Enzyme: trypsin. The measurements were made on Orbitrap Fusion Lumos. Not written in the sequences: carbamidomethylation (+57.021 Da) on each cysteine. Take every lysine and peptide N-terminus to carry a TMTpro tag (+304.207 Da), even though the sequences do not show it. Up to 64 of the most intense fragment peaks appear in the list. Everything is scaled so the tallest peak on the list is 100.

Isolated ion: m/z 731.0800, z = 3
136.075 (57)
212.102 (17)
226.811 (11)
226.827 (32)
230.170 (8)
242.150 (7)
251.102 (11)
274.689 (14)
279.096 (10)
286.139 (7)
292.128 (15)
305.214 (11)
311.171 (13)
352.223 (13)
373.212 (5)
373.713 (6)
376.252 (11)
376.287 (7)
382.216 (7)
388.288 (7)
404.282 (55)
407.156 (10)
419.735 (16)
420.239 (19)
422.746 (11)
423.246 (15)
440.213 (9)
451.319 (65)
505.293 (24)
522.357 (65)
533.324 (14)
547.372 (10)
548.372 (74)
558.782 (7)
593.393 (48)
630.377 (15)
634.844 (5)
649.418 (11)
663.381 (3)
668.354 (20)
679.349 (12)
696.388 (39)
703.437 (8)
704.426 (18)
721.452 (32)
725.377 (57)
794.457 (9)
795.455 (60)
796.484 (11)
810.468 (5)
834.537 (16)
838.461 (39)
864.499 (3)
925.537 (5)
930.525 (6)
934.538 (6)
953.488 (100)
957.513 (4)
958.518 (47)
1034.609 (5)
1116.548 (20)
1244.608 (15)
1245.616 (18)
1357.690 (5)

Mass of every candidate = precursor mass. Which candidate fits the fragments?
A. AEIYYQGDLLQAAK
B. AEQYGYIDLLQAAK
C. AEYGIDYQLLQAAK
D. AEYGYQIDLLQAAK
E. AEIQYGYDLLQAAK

C
Totals of matched b and y ions: 9 for A, 9 for B, 14 for C, 11 for D and 9 for E.

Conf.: 99%
Ion assignments: 136.075 [Y immonium], 242.150 [int QL], 251.102 [int DY-CO], 279.096 [int DY], 286.139 [int GID], 292.128 [int YQ], 305.214 [whole tag], 376.252 [b1], 407.156 [int DYQ], 451.319 [y1], 505.293 [b2], 522.357 [y2], 593.393 [y3], 668.354 [b3], 703.437 [y4-H2O], 704.426 [y4-NH3], 721.452 [y4], 725.377 [b4], 810.468 [a5], 834.537 [y5], 838.461 [b5], 953.488 [b6], 1116.548 [b7], 1244.608 [b8], 1245.616 [b8 iso1], 1357.690 [b9]